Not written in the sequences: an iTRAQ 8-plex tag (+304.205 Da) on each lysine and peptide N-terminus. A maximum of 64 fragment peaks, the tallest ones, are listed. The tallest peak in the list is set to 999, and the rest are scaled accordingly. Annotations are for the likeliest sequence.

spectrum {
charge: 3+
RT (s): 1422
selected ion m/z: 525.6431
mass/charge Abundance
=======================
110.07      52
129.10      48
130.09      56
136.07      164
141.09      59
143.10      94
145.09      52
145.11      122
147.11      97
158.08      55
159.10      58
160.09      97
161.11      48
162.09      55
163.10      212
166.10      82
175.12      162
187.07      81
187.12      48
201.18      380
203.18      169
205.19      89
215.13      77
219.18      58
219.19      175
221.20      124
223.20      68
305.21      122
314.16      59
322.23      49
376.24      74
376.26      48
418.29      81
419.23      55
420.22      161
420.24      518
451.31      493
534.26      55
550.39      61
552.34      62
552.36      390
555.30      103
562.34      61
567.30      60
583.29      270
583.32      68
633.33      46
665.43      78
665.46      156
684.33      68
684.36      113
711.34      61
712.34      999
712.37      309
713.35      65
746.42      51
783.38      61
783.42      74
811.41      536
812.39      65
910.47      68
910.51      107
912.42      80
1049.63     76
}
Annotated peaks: 136.07 immonium Y; 305.21 tag ion; 420.24 b1; 451.31 y1; 552.36 y2; 555.30 a2; 583.29 b2; 665.46 y3; 684.36 a3; 712.34 b3; 811.41 b4; 910.47 b5
Call: DYEVVLTK [high]
Explained intensity: 46% | From protein: Probable thymidylate kinase (tmk, A0A097QTS1) | Residues: 30-37

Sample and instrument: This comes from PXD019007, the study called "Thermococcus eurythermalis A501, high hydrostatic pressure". The sample was taken from Thermococcus eurythermalis. Sample details: strain: A501; material: cells; medium: Thermococcales rich medium; genome: CP008887-CP008888. Digestion protease: trypsin. Instrument used: TripleTOF 5600.